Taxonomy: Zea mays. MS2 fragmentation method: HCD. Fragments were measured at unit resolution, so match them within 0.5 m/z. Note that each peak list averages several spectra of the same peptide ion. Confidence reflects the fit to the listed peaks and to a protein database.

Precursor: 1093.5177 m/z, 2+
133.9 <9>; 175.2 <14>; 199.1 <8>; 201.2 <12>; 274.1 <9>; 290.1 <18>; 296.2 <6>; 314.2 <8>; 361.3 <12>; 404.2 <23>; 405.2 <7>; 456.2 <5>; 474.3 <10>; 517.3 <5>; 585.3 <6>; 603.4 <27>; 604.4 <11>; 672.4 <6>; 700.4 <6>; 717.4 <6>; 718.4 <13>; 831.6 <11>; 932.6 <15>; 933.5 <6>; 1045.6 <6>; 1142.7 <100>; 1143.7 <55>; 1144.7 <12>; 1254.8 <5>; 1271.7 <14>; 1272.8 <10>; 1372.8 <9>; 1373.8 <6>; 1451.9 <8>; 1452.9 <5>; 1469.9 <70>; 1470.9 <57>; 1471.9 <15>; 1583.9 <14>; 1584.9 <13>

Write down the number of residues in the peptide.
Peptide length = 19 residues.

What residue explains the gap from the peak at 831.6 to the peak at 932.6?
It works out to 101.0, which fits threonine (T) (residue mass 101.0).

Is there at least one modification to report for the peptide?
Yes - carbamidomethylation on C4.

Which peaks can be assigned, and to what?
m/z 175.2: y1
m/z 290.1: y2
m/z 361.3: y3
m/z 718.4: y6
m/z 831.6: y7
m/z 932.6: y8
m/z 1045.6: y9
m/z 1142.7: y10
m/z 1271.7: y11
m/z 1372.8: y12
m/z 1469.9: y13
m/z 1583.9: y14
m/z 201.2: b2
m/z 314.2: b3
m/z 717.4: b6
m/z 296.2: b3-H2O
m/z 456.2: b4-H2O
m/z 585.3: b5-H2O
m/z 474.3: b4 or y4
m/z 603.4: y5 or b5
m/z 933.5: y8+i
m/z 1143.7: y10+i
m/z 1272.8: y11+i
m/z 1373.8: y12+i
m/z 1470.9: y13+i
m/z 1584.9: y14+i

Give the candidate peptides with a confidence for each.
EAIC[Carbamidomethyl]ENPTEPLTLDEIADR
Confidence in the match: secure

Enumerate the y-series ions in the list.
y1, y2, y3, y6, y7, y8, y9, y10, y11, y12, y13 and y14.

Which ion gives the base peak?
The ion at m/z 1142.7 is y10, corresponding to the last 10 residues (PLTLDEIADR), charge 1+.

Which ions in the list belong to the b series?
b2, b3 and b6.